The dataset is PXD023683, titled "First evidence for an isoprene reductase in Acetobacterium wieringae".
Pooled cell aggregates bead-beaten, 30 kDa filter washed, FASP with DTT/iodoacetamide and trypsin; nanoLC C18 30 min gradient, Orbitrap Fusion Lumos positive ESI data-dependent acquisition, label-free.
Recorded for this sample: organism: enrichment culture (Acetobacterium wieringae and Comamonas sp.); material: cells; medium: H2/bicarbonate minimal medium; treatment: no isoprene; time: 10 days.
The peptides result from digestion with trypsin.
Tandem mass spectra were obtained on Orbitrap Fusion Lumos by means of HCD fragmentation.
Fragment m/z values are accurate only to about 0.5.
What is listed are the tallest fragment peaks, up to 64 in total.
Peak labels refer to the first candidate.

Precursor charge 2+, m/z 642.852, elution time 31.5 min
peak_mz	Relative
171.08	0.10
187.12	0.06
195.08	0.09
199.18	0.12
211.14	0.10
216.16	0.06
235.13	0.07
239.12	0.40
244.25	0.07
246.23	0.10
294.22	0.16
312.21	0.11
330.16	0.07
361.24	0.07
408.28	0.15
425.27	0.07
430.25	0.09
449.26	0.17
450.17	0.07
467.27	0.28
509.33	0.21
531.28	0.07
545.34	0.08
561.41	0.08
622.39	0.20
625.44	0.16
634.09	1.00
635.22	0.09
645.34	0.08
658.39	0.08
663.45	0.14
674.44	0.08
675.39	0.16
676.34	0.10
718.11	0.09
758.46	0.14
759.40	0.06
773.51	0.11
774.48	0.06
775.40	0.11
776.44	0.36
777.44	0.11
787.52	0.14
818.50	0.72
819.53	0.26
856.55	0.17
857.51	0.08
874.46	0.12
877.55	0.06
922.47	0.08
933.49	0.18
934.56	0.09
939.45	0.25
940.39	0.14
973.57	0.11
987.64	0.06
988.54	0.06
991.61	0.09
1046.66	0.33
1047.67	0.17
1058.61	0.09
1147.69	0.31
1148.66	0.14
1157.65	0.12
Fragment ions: 211.14 -> a2, 239.12 -> b2, 294.22 -> y2, 361.24 -> y6++, 408.28 -> y3, 449.26 -> b4-H2O, 467.27 -> b4, 509.33 -> y4, 622.39 -> y5, 634.09 -> p-H2O++, 645.34 -> b6-H2O, 663.45 -> b6, 758.46 -> b7-H2O, 759.40 -> b7-H2O isotope, 776.44 -> b7, 777.44 -> b7 isotope, 818.50 -> y7, 819.53 -> y7 isotope, 877.55 -> b8, 933.49 -> y8, 934.56 -> y8 isotope, 973.57 -> b9-H2O, 991.61 -> b9, 1046.66 -> y9, 1047.67 -> y9 isotope, 1147.69 -> y10, 1148.66 -> y10 isotope
Proposed sequence: HTIDPVLTNFK, secure, 99%
Mods: none | Elemental formula: C59H93N15O17 | Cleavages seen: 9 of 10 | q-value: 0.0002